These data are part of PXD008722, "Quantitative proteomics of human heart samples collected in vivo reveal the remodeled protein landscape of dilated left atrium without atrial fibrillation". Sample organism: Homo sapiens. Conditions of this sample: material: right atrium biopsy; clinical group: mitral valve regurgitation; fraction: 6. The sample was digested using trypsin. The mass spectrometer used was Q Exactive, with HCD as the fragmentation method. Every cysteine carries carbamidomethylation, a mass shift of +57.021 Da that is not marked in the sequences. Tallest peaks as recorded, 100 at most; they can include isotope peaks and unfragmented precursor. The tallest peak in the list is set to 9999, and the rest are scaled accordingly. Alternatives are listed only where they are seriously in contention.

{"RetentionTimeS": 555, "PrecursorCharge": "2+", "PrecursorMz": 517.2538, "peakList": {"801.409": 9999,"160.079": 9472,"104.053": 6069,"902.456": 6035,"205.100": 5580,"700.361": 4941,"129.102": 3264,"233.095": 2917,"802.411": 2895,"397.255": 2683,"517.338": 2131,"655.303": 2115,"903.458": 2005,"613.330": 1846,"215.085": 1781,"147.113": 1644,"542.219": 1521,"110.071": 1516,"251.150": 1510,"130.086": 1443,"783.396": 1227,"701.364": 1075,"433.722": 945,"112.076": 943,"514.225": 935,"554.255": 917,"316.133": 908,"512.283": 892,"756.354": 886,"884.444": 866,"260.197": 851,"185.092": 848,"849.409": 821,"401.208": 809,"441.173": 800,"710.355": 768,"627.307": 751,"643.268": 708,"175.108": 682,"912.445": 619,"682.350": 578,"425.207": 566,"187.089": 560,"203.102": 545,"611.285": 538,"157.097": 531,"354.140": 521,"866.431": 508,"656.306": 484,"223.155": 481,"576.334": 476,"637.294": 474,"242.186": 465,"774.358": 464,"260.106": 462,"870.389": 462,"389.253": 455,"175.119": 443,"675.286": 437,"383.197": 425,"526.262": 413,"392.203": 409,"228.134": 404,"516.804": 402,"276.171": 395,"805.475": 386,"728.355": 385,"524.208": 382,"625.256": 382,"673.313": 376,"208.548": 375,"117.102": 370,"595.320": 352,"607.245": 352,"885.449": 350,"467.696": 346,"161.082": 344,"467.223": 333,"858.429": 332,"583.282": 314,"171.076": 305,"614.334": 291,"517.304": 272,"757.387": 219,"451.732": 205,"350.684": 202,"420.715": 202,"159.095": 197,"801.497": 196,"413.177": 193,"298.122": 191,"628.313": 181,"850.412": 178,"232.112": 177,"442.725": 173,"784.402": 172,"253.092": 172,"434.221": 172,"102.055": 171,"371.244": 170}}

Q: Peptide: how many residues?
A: Residue count: 9.

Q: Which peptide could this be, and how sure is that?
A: MTTSTDHLK
P(correct): 99%

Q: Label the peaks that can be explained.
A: 147.113 y1 | 260.197 y2 | 397.255 y3 | 512.283 y4 | 613.330 y5 | 700.361 y6 | 350.684 y6++ | 801.409 y7 | 401.208 y7++ | 902.456 y8 | 451.732 y8++ | 233.095 b2 | 129.102 y1-H2O | 130.086 y1-NH3 | 242.186 y2-H2O | 595.320 y5-H2O | 682.350 y6-H2O | 783.396 y7-H2O | 392.203 y7-H2O++ | 884.444 y8-H2O | 442.725 y8-H2O++ | 215.085 b2-H2O | 316.133 b3-H2O | 205.100 a2 | 175.108 int. TT-CO | 185.092 int. TT-H2O | 203.102 int. TT | 223.155 int. HL-CO | 251.150 int. HL | 253.092 int. DH | 354.140 int. TDH | 441.173 int. STDH | 467.223 int. TDHL | 104.053 Imm-M | 110.071 Imm-H | 614.334 y5 isotope | 701.364 y6 isotope | 784.402 y7-H2O isotope | 802.411 y7 isotope | 885.449 y8-H2O isotope | 903.458 y8 isotope